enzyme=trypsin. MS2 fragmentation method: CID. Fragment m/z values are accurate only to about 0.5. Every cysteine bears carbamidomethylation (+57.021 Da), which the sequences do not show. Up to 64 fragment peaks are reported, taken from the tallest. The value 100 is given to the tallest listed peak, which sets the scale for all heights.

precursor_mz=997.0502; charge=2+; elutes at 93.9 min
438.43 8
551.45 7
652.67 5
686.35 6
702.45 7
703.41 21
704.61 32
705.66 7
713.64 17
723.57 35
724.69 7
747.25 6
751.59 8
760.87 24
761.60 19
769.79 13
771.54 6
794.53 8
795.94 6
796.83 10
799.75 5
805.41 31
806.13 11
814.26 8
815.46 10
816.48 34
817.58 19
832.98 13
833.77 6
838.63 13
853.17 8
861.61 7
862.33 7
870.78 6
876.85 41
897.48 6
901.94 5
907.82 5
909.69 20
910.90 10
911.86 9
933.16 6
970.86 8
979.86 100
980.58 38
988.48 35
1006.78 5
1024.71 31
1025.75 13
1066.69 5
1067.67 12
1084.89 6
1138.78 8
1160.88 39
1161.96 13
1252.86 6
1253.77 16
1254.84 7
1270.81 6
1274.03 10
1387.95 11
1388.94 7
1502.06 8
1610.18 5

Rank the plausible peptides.
1) QLSYNNIK[+8.0142]DADATLALVK[+8.0142] (99%)

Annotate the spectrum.
y4: 438.43
y5: 551.45
y6: 652.67
b6-H2O: 702.45
b6-NH3: 703.41
y7: 723.57
y7 iso1: 724.69
y14 2+: 751.59
b15 2+: 814.26
b7-H2O: 815.46
b7-NH3: 816.48
b7-NH3 iso1: 817.58
y15 2+: 832.98
y8: 838.63
y16 2+: 876.85
y9: 909.69
y17 2+: 933.16
parent-H2O 2+: 988.48
y10-H2O: 1006.78
y10: 1024.71
y10 iso1: 1025.75
b9-H2O: 1066.69
b9-NH3: 1067.67
b10-NH3: 1138.78
y11: 1160.88
y11 iso1: 1161.96
b11-H2O: 1252.86
b11-NH3: 1253.77
b11-NH3 iso1: 1254.84
b11: 1270.81
y12: 1274.03
y13: 1387.95
y13 iso1: 1388.94
y14: 1502.06

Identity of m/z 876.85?
m/z 876.85 = y16 2+; the last 16 residues (SYNNIKDADATLALVK), charge 2+.

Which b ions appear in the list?
b11 and b15.

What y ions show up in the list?
y4, y5, y6, y7, y8, y9, y10, y11, y12, y13, y14, y15, y16 and y17.

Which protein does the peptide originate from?
Bifunctional purine biosynthesis protein PurH (purH, A6QFT1), residues 227 to 244.